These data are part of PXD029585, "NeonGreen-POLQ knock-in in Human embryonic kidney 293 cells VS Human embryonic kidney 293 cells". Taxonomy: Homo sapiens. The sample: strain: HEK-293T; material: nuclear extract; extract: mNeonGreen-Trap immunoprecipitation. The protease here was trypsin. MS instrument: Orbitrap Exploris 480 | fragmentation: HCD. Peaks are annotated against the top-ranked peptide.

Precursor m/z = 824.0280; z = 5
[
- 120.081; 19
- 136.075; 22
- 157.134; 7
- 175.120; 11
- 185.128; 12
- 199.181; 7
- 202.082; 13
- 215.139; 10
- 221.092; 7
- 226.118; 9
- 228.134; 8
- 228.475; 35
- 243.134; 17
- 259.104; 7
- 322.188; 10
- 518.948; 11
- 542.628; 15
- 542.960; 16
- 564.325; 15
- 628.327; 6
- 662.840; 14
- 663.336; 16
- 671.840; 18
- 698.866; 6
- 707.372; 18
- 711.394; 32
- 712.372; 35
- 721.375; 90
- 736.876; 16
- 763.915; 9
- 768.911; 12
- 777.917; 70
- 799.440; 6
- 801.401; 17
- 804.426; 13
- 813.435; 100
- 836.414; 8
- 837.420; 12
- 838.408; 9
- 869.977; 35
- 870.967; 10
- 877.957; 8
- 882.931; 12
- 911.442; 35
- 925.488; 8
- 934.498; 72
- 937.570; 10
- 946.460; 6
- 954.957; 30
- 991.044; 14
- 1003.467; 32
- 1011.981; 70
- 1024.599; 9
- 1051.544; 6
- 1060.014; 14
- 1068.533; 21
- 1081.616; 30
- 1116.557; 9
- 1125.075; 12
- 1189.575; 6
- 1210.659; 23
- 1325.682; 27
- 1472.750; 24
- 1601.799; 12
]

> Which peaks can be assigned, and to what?
813.435 -> b16++ | 721.375 -> b14++ | 934.498 -> b18++ | 1011.981 -> y17++ | 777.917 -> b15++ | 911.442 -> y15++ | 869.977 -> b17++ | 712.372 -> b14-H2O++ | 1003.467 -> y17-NH3++ | 711.394 -> y5 | 954.957 -> y16++ | 1081.616 -> y9 | 1325.682 -> y11 | 1472.750 -> y12 | 1210.659 -> y10 | 136.075 -> immonium Y | 1068.533 -> y18++ | 120.081 -> immonium F | 671.840 -> b13++ | 801.401 -> y13++ | 243.134 -> int LE | 736.876 -> y12++ | 542.960 -> b16+++ isotope | 663.336 -> b13-H2O++ isotope | 564.325 -> y4 | 542.628 -> b16+++ | 1060.014 -> y18-NH3++ | 991.044 -> b19++ | 662.840 -> b13-H2O++ | 202.082 -> int NS | 804.426 -> b16-H2O++ | 1601.799 -> y13 | 185.128 -> int IA | 1125.075 -> y19++ | 768.911 -> b15-H2O++ | 882.931 -> y14++ | 518.948 -> b15+++ | 175.120 -> y1 | 322.188 -> y2 | 215.139 -> int LE-CO | 937.570 -> y7 | 1024.599 -> y8 | 1116.557 -> y19-NH3++ | 228.134 -> int LN | 925.488 -> y24+++ | 259.104 -> int NSG | 221.092 -> int GY | 157.134 -> int IA-CO | 1189.575 -> y20++ | 628.327 -> b12++

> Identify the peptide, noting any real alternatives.
EVGRKPPTFGDASVIALELLNSGYEFDEGSIIFNKFR
Match probability: 99%
Other candidates: nothing close

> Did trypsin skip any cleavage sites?
No cut occurred after R4 and K35, so the count is 2.

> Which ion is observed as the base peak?
The ion observed at m/z 813.435 is b16++. It represents the first 16 residues (EVGRKPPTFGDASVIA), charge 2+.

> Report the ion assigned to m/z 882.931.
At m/z 882.931 the ion is y14++, which denotes the last 14 residues (YEFDEGSIIFNKFR), charge 2+.